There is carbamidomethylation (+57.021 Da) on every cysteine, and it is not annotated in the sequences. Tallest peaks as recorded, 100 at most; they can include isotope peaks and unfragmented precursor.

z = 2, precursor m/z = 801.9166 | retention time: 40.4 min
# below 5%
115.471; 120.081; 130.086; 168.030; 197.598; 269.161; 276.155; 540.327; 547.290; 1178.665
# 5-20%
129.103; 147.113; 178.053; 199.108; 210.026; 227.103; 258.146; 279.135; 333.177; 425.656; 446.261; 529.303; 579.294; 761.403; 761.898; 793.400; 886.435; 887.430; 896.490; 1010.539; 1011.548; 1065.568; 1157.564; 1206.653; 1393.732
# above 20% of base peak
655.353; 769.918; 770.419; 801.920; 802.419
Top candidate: RGLNVDQLNM(+15.99)LGEK, 99%
Formula: C66H115N21O23S
Calculated mass: 1601.8195 Da
Matched intensity: 76%
Cleavages seen: 8 of 13
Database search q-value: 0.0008
Protein: Signal transducer and activator of transcription 1-alpha/beta (STAT1, P42224)
Residues: 512-525
Residues whose order the peaks leave open: R1-V5, Q7-L8
Peaks accounted for: y1-H2O 129.103; y1-NH3 130.086; y1 147.113; y2-H2O 258.146; y2 276.155; y3 333.177; y4 446.261; b5 540.327; b10²⁺ 579.294; b6 655.353; prec-CH4SO²⁺ 769.918; prec-CH4SO²⁺ iso1 770.419; prec-NH3²⁺ 793.400; prec²⁺ 801.920; prec²⁺ iso1 802.419; b8 896.490; b9 1010.539; b9 iso1 1011.548; b10 1157.564; b11-CH4SO 1206.653

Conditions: The digesting enzyme was trypsin. Spectra from Q Exactive, fragmentation method HCD.